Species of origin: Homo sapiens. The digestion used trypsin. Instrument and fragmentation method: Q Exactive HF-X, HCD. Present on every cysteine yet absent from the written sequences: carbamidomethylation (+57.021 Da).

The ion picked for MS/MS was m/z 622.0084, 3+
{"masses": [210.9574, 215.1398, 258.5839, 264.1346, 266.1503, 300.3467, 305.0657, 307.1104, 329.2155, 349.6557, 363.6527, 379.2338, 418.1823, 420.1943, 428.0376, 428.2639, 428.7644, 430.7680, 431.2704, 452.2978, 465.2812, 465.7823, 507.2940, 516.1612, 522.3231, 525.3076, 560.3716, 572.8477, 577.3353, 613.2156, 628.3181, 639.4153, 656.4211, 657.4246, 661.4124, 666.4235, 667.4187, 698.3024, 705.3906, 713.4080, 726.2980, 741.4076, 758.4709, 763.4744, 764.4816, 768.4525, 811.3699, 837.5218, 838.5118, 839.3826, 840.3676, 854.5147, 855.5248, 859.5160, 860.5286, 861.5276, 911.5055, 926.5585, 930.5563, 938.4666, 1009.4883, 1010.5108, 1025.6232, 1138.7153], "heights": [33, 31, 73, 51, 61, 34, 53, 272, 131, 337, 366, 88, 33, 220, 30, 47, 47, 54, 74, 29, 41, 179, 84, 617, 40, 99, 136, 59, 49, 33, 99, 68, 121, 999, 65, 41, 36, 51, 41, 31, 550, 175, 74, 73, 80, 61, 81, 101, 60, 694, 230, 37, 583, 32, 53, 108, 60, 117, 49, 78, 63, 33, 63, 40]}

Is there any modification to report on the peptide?
Yes (phosphorylation on S2 and a SILAC label on K17).

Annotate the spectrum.
y5 = 560.3716, y6 = 657.4246, y6 2+ = 329.2155, y7 = 758.4709, y8 = 855.5248, y8 2+ = 428.2639, y9 = 926.5585, y10 = 1025.6232, y11 = 1138.7153, b2 = 305.0657, b4 = 516.1612, b4 2+ = 258.5839, b5 = 613.2156, b5 2+ = 307.1104, b6 = 726.2980, b6 2+ = 363.6527, b7 = 839.3826, b7 2+ = 420.1943, b9 = 1009.4883, y8-H2O = 837.5218, b4-H3PO4 = 418.1823, b6-H3PO4 = 628.3181, b7-H3PO4 = 741.4076, b9-H3PO4 = 911.5055, a6 = 698.3024, internal-PPA = 266.1503, internal-PPAL = 379.2338, internal-PPALQ = 507.2940, internal-PTPPAL = 577.3353, y8 2+ isotope = 428.7644

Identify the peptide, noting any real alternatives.
HS[Phospho]PNPLLVAPTPPALQK[Label:2H(4)]
Match confidence: secure, 99%
Other contenders: none

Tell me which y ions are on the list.
y5, y6, y7, y8, y9, y10 and y11.

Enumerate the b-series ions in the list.
b2, b4, b5, b6, b7 and b9.

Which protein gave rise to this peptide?
Histone-lysine N-methyltransferase, H3 lysine-79 specific (DOT1L, Q8TEK3), residues 470 to 486.

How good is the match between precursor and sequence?
Error in ppm: +4.1 (calculated m/z 622.0059).